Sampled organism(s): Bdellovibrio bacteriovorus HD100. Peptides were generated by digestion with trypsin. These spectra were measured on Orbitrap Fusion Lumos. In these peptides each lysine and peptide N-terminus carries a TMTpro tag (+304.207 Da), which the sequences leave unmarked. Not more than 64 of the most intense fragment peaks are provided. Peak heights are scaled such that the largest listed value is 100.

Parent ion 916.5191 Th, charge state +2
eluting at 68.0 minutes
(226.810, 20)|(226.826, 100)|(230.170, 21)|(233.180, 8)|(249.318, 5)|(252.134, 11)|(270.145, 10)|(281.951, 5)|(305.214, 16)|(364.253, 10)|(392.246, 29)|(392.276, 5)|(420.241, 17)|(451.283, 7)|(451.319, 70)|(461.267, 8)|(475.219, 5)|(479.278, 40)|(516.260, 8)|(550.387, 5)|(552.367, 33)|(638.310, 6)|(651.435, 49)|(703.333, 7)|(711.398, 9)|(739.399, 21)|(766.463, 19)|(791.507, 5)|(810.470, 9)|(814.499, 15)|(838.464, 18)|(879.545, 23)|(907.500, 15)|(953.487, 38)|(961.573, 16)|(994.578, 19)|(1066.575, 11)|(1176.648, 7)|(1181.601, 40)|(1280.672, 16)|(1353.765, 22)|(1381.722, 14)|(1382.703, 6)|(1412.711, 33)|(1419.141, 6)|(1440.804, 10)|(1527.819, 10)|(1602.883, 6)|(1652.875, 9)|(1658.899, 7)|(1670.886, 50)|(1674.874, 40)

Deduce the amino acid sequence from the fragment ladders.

Precursor m/z 916.5191, charge 2+, neutral mass 1831.024 Da.

y ions, from the C-terminus, starting at water plus a proton (19.018):
y1 451.319: +432.301 = K(+304.21)
y2 552.367: +101.048 = T
y3 651.435: +99.068 = V
y4 766.463: +115.028 = D
y5 879.545: +113.082 = L/I
y6 994.578: +115.033 = D
y(n) 1353.765: +359.187 = a stretch that the mass alone does not identify
y(n) 1440.804: +87.039 = S
How far from the last y ion to MH+? 391.23 = S with the terminal +304.21

Reading from the N-terminal end, the b series starts at a proton (1.007):
b1 392.246: +391.239 = S with the terminal +304.21
b2 479.278: +87.032 = S
b4 739.399: +260.121 = maybe L/I + M(+15.99), or P + Y; order not shown
b5 838.464: +99.065 = V
b6 953.487: +115.023 = D
b7 1066.575: +113.088 = L/I
b8 1181.601: +115.026 = D
b9 1280.672: +99.071 = V
b10 1381.722: +101.050 = T
(MH+ - H2O) less the final b ion: 432.30 = K(+304.21)

What the steps support is SS<gap 260.121>VDLDVTK; they leave the rest open. Read L as L or I.

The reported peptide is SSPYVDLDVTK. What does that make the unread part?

260.121 = PY (calculated 260.116)
The peptide's calculated mass is 1831.022 Da.

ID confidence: 99%
Labelled peaks: cleaved tag at 305.214 | a1 at 364.253 | b1 at 392.246 | a2 at 451.283 | y1 at 451.319 | b2-H2O at 461.267 | PYVD internal at 475.219 | b2 at 479.278 | y2 at 552.367 | y3 at 651.435 | PYVDLD internal at 703.333 | a4 at 711.398 | b4 at 739.399 | y4 at 766.463 | a5 at 810.470 | b5 at 838.464 | y5 at 879.545 | b6 at 953.487 | y6 at 994.578 | b7 at 1066.575 | b8 at 1181.601 | b9 at 1280.672 | y9 at 1353.765 | b10 at 1381.722 | y10 at 1440.804